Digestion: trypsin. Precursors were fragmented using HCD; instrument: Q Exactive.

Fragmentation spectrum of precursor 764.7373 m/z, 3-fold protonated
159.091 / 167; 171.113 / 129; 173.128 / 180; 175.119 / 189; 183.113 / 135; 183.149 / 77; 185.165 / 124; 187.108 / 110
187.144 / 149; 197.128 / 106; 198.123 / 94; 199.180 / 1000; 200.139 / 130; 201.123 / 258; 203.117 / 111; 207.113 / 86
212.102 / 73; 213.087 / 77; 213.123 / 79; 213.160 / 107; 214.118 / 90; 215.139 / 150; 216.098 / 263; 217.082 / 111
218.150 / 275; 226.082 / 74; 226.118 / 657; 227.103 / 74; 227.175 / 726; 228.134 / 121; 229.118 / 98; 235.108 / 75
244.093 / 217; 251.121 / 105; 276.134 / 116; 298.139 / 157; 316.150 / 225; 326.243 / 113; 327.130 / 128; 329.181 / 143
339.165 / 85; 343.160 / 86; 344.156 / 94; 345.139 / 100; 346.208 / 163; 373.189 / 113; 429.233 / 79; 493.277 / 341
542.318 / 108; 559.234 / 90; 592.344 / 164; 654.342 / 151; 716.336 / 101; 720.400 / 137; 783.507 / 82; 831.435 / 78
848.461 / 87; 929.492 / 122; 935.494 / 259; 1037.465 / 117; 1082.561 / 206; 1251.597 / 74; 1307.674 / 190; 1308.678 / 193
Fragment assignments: 218.150 = y2+ +AK, 346.208 = y3+ +Q, 493.277 = y4+ +F, 592.344 = y5+ +V, 720.400 = y6+ +Q, 848.461 = y7+ +Q, 935.494 = y8+ +S, 1307.674 = y11+ +PQF, 654.342 = y11++, 227.175 = b2+ +LI, 326.243 = b3+ +V, 542.318 = b5+ +TD, 200.139 = y2-H2O+, 201.123 = y2-NH3+, 329.181 = y3-NH3+, 831.435 = y7-NH3+, 199.180 = a2+, 185.165 = int IV-CO, 198.123 = int PQ-CO, 207.113 = int FS-CO, 213.160 = int IV, 214.118 = int VN, 216.098 = int SQ, 217.082 = int TD, 226.082 = int NE-H2O, 226.118 = int PQ, 228.134 = int QV, 235.108 = int FS, 244.093 = int NE, 276.134 = int QF, 298.139 = int VTD-H2O, 316.150 = int VTD, 327.130 = int NET-H2O, 343.160 = int VNE, 344.156 = int SQQ, 345.139 = int NET, 373.189 = int PQF, 429.233 = int IVTD, 716.336 = int PQFSQQ, 1308.678 = y11+ iso1
Ranking:
1. LIVTDVNETPQFSQQVFQAK (confidence 0.99)
Formula: C103H162N26O33 | Theoretical neutral mass: 2291.1798 Da | Error: +4.5 ppm | Backbone bonds with an ion: 11 of 19 | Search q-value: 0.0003 | Observed mass: 2291.190 Da